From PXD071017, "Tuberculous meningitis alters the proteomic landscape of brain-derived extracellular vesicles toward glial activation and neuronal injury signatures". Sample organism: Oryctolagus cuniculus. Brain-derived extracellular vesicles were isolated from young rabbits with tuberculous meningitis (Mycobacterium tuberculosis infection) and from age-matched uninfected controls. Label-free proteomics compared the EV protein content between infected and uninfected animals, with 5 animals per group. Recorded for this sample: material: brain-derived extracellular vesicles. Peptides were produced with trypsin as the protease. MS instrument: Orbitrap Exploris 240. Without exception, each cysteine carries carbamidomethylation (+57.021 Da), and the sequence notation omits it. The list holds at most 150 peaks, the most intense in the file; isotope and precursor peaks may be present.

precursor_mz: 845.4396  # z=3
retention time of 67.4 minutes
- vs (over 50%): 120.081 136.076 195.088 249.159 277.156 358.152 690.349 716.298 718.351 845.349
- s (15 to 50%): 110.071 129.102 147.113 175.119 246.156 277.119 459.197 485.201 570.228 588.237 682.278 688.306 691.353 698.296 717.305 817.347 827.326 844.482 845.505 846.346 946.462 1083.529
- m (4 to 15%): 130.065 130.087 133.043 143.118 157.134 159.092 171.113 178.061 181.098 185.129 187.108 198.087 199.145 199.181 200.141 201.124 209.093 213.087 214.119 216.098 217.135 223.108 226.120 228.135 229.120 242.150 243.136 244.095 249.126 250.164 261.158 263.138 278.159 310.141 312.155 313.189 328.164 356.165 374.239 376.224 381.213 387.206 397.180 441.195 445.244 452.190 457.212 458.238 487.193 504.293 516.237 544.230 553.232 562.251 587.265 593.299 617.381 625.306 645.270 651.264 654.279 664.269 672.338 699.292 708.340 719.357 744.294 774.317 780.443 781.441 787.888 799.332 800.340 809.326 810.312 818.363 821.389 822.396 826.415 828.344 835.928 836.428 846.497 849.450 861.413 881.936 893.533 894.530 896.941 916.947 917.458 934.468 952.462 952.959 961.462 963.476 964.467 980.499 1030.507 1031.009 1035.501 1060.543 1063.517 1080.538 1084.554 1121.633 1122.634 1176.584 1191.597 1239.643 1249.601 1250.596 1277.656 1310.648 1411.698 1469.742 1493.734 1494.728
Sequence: LYVVNLYGPTHTLELMPPDSFK (99%)
Elemental formula: C119H180N26O33S | Share of listed intensity explained: 30% | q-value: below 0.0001 | Protein match: Dipeptidyl peptidase like 10 (DPP10, G1TM04) | Taxon: Oryctolagus cuniculus | Neutral mass: 2533.297 Da
Fragment matches: y6+ = 690.349, immonium F = 120.081, immonium Y = 136.076, b2+ = 277.156, a2+ = 249.159, immonium H = 110.071, y1-H2O+ = 129.102, y6+ isotope = 691.353, y1+ = 147.113, b3+ = 376.224, y7+ = 821.389, y5+ = 593.299, y6-H2O+ = 672.338, y16++ = 916.947, y3+ = 381.213, a2+ isotope = 250.164, y11+ = 1277.656, b11-H2O+ = 1239.643, b2+ isotope = 278.159, y10+ = 1176.584, internal VVN = 313.189, y1-NH3+ = 130.087, y7+ isotope = 822.396, internal PPD = 310.141, y18++ isotope = 1031.009, y8+ = 934.468, y18++ = 1030.507, y15-H2O++ = 826.415, y9+ = 1063.517